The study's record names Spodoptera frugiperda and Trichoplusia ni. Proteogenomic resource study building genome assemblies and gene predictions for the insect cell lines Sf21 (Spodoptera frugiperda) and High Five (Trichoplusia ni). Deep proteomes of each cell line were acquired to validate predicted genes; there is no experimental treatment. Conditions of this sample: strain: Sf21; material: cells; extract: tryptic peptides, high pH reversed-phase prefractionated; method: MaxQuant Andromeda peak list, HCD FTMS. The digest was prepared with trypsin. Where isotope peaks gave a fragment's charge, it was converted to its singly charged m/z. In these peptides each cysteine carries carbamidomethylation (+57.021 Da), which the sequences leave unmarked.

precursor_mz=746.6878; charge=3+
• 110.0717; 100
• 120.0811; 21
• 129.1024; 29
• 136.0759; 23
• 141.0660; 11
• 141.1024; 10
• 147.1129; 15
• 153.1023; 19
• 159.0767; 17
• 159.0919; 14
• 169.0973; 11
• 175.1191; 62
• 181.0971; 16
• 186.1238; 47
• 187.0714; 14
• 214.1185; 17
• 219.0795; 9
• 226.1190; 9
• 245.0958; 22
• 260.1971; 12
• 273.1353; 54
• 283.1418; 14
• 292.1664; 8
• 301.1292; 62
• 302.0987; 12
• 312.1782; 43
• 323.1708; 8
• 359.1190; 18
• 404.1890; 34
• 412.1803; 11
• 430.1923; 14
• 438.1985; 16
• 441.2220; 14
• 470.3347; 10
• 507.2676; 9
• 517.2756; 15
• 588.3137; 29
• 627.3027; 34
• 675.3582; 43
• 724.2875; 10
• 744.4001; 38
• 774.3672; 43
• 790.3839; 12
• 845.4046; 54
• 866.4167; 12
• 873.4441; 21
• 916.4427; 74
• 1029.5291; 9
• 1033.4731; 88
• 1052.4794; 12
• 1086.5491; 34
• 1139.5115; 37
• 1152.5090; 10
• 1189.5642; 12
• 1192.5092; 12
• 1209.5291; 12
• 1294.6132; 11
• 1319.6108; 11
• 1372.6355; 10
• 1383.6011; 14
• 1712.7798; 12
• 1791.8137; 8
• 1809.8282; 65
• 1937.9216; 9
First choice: HYKPPQDGNDGLAAFWEHR
Probability correct: 99%
Mods: none
Elemental formula: C101H140N30O29
Mass error: +0.6 ppm
Cleavages seen: 13 of 18
Measured neutral mass: 2237.042 Da
Order taken from the database: H1-Y2, P5-D7, G8-D10
Fragment assignments: imm. H at 110.0717 | imm. F at 120.0811 | imm. Y at 136.0759 | imm. W at 159.0919 | y1 at 175.1191 | int PQ at 226.1190 | a2 at 273.1353 | int YK at 292.1664 | b2 at 301.1292 | y2 at 312.1782 | int PPQ at 323.1708 | int PPQD at 438.1985 | y3 at 441.2220 | y4 at 627.3027 | y5 at 774.3672 | y6 at 845.4046 | b7 at 866.4167 | y7 at 916.4427 | y8 at 1029.5291 | y9 at 1086.5491 | b10 at 1152.5090 | b11-NH3 at 1192.5092 | b11 at 1209.5291 | y12 at 1372.6355 | y15 at 1712.7798 | y16-H2O at 1791.8137 | y16 at 1809.8282 | y17 at 1937.9216